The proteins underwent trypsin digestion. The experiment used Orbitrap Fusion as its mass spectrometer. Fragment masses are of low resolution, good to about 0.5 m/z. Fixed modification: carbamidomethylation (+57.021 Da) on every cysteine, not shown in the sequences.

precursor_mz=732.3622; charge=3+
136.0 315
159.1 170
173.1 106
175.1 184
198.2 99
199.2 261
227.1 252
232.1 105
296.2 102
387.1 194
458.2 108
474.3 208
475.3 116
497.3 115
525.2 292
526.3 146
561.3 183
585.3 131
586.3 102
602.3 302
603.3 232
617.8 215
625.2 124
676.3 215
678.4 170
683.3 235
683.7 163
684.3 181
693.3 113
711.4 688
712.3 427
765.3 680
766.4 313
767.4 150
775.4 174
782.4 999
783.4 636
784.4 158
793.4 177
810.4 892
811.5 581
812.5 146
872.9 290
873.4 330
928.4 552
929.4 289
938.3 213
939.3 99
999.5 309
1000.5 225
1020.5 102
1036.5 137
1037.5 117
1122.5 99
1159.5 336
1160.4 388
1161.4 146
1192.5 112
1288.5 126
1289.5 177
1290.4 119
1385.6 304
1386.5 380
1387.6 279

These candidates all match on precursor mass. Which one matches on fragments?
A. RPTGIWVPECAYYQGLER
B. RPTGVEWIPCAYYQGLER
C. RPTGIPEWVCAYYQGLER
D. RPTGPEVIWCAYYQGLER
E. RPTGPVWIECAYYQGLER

A
b and y ions with a match: 14 for A, 9 for B, 9 for C, 8 for D and 9 for E.

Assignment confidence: 99%
Assignments:
m/z 175.1: y1
m/z 474.3: y4
m/z 602.3: y5
m/z 765.3: y6
m/z 928.4: y7
m/z 999.5: y8
m/z 1159.5: y9
m/z 1288.5: y10
m/z 1385.6: y11
m/z 525.2: b5
m/z 711.4: b6
m/z 810.4: b7
m/z 1036.5: b9
m/z 585.3: y5-NH3
m/z 793.4: b7-NH3
m/z 497.3: a5
m/z 683.3: a6
m/z 782.4: a7
m/z 693.3: b6-H2O or y11²⁺
m/z 136.0: imm Y
m/z 159.1: imm W
m/z 766.4: y6 M+1
m/z 811.5: b7 M+1
m/z 929.4: y7 M+1
m/z 1000.5: y8 M+1